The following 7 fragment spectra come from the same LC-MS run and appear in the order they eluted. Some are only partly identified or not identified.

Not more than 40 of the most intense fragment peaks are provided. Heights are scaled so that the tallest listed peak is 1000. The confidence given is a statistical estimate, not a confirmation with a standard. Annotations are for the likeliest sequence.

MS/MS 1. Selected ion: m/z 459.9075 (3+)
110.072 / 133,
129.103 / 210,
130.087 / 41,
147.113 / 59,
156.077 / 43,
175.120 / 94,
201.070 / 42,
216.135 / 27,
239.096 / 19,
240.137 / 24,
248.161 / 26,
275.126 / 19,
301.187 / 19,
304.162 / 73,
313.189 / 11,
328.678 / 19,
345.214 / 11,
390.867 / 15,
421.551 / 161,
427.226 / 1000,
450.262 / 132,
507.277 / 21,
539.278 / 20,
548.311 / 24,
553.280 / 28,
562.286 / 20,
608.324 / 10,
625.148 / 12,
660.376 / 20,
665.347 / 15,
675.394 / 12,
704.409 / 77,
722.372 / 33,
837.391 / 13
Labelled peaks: 129.103 -> y1-H2O, 130.087 -> y1-NH3, 147.113 -> y1, 248.161 -> y2, 328.678 -> b5^2, 507.277 -> y5, 608.324 -> y6, 665.347 -> y7, 722.372 -> y8, 837.391 -> y9
Shortlist: {"RKQQDGGTTGTTK": 0.90}
Theoretical neutral mass: 1376.7008 Da

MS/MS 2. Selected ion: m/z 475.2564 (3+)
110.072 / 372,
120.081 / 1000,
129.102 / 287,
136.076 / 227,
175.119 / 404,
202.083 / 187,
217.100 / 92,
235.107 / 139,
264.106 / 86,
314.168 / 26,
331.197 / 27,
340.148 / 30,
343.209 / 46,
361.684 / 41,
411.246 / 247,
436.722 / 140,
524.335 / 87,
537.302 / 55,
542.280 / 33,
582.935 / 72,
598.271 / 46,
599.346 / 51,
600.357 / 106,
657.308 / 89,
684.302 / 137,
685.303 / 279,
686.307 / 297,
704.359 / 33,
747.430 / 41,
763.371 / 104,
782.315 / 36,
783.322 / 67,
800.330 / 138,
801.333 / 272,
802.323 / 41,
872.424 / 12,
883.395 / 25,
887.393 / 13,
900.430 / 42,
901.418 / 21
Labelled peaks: 110.072 -> imm(H), 136.076 -> imm(Y), 175.119 -> y1, 331.197 -> y5^2, 411.246 -> y3, 524.335 -> y4, 763.371 -> b6, 883.395 -> b7-NH3, 900.430 -> b7
Shortlist: {"YDRITNHIHVR": 0.90}
Theoretical neutral mass: 1422.7480 Da

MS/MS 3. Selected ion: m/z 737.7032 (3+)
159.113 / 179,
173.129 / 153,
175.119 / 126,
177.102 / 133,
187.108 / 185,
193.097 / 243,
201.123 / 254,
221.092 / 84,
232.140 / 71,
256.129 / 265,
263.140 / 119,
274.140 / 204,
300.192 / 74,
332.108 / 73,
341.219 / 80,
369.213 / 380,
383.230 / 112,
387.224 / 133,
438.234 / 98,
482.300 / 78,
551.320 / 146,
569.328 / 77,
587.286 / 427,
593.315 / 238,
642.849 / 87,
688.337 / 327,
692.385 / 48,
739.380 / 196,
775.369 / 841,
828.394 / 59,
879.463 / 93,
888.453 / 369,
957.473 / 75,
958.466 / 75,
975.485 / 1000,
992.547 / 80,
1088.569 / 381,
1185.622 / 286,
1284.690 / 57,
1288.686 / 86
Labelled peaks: 193.097 -> a2, 221.092 -> b2, 593.315 -> y10^2, 642.849 -> y11^2, 692.385 -> y12^2, 1088.569 -> y9, 1185.622 -> y10, 1284.690 -> y11
Shortlist: {"GYSDEIYVVPDDSQNRIIK": 0.90}
Theoretical neutral mass: 2210.0855 Da
Probable co-eluting peptide: SVSLLSLSTPNSNR [z=2] - 175.119 -> y1, 187.108 -> b2, 274.140 -> b3, 387.224 -> b4, 587.286 -> y5, 688.337 -> y6, 775.369 -> y7, 888.453 -> y8, 975.485 -> y9, 1288.686 -> y12

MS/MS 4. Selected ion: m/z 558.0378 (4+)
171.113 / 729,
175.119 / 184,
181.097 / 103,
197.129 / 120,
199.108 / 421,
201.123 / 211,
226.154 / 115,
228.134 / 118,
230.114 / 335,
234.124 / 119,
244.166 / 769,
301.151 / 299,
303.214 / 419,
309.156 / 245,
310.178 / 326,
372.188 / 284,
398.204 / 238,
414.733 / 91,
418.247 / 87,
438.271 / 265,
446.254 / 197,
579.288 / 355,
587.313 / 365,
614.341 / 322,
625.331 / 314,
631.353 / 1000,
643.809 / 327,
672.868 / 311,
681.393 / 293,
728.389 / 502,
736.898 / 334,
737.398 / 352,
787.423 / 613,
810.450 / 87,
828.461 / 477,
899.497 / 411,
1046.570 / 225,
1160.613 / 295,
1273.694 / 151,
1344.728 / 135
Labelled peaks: 226.154 -> y2-H2O, 244.166 -> y2, 310.178 -> y5^2, 372.188 -> internal KEGG, 414.733 -> y7-H2O^2, 579.288 -> b11^2, 614.341 -> b5, 643.809 -> b12^2, 828.461 -> y7-H2O
Shortlist: {"SRAWLKEGGGDEPLNFLDPK": 0.90}
Theoretical neutral mass: 2228.1226 Da

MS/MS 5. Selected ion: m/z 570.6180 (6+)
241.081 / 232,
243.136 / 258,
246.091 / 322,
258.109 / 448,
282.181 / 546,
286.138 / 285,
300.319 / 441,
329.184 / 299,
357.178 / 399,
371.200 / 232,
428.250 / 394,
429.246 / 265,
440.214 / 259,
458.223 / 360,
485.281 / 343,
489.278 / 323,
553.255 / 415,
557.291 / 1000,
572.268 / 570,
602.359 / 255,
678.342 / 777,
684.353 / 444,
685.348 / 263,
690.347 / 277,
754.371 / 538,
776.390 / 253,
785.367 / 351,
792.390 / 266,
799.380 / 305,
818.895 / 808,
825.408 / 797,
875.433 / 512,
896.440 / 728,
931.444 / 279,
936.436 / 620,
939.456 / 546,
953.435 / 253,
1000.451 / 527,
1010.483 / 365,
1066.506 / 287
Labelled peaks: 243.136 -> internal EL, 258.109 -> internal QE, 282.181 -> b3-H2O, 286.138 -> y5^2, 329.184 -> internal TVQ, 357.178 -> internal VQE, 371.200 -> y3, 428.250 -> b4, 458.223 -> internal TVQE, 553.255 -> y5-H2O, 557.291 -> b5, 684.353 -> y6, 754.371 -> y13^2, 799.380 -> y7, 818.895 -> y14^2, 825.408 -> b8-NH3, 875.433 -> y15^2, 936.436 -> y8, 939.456 -> y16^2
Shortlist: {"VTVQELDGSFNHTLQIEENSLKHDIPCHSK": 0.90}
Theoretical neutral mass: 3417.6623 Da

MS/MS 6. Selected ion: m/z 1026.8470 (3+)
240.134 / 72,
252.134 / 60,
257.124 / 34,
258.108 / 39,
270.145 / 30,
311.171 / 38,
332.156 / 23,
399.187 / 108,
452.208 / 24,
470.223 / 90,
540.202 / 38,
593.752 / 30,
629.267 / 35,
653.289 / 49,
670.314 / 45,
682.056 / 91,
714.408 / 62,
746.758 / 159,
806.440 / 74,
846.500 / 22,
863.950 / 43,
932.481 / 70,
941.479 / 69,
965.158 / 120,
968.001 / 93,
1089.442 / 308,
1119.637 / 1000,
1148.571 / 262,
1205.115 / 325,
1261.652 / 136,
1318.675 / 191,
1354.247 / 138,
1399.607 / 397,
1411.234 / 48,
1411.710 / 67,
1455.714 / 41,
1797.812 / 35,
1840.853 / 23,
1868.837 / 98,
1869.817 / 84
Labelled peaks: 257.124 -> internal AGQ, 258.108 -> b3, 540.202 -> b6-NH3, 653.289 -> b7-NH3, 670.314 -> b7, 806.440 -> y14^2, 863.950 -> y15^2, 932.481 -> y16^2, 968.001 -> y17^2, 1148.571 -> y20^2, 1205.115 -> y21^2, 1261.652 -> y22^2, 1318.675 -> y23^2, 1411.234 -> y25^2
Shortlist: {"GEAGQNLLETMAHDRLSQSGHMLLNLSR": 0.90}
Theoretical neutral mass: 3077.5135 Da

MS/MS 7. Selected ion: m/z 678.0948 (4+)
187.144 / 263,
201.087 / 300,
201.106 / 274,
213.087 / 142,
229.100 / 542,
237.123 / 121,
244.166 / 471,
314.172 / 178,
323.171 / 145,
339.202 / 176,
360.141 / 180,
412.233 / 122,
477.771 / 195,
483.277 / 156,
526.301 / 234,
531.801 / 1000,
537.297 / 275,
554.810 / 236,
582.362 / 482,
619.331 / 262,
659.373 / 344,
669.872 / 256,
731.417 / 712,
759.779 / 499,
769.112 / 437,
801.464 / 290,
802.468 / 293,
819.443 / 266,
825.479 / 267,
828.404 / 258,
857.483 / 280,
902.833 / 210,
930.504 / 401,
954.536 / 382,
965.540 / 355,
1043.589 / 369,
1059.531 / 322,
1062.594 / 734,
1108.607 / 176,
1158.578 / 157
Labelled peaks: 244.166 -> y2, 323.171 -> internal PPQ, 339.202 -> internal PIQ, 360.141 -> internal PMM, 483.277 -> y9^2, 531.801 -> y10^2, 582.362 -> y5, 965.540 -> y9, 1062.594 -> y10
Shortlist: {"AAASAQTSSAVETLPMMPPQSAPIQPK": 0.60, "none of these": 0.40}

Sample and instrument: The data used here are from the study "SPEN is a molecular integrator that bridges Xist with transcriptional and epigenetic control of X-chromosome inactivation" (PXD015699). Organism(s): Mus musculus. The sample: material: nuclear extract; extract: GFP-trap immunoprecipitate. Enzymatic digestion was performed using trypsin. The mass spectrometer used was Q Exactive HF-X, with HCD as the fragmentation method.